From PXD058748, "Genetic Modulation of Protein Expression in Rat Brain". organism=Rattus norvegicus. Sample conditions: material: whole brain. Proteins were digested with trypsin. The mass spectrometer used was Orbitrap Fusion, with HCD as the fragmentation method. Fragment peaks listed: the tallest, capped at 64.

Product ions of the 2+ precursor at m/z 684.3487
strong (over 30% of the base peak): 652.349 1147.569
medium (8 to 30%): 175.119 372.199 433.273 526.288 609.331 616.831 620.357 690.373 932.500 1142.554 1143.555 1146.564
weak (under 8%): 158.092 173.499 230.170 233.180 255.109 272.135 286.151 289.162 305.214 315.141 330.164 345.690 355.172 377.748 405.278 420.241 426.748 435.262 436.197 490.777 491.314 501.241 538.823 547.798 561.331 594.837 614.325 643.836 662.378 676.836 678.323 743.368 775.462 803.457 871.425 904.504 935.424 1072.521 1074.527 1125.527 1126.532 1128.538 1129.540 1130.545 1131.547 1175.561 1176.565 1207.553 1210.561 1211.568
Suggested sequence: [+304.2071]-QQEIEM[+15.9949]NR (99%)
Modifications: a TMTpro tag on the N-terminus and oxidation on M6 | Chemical formula: C49[13C]7H95N15[15N]2O20S | Calculated mass: 1366.6836 Da | Precursor error: -0.5 ppm | Intensity explained: 51% | Backbone bonds with an ion: 7 of 7 | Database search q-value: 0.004
Interpreted peaks: 652.349 is precursor-CH4SO 2+, 690.373 is b3, 175.119 is y1, 372.199 is y3-CH4SO, 433.273 is b1, 932.500 is b5, 614.325 is y5-CH4SO, 803.457 is b4, 289.162 is y2, 305.214 is tag ion, 272.135 is y2-NH3, 775.462 is a4, 871.425 is y7-CH4SO, 561.331 is b2, 904.504 is a5, 405.278 is a1, 501.241 is y4-CH4SO, 662.378 is a3, 158.092 is y1-NH3, 743.368 is y6-CH4SO, 1176.565 is b7-H2O isotope, 1175.561 is b7-H2O, 935.424 is y7, 678.323 is y5, 436.197 is y3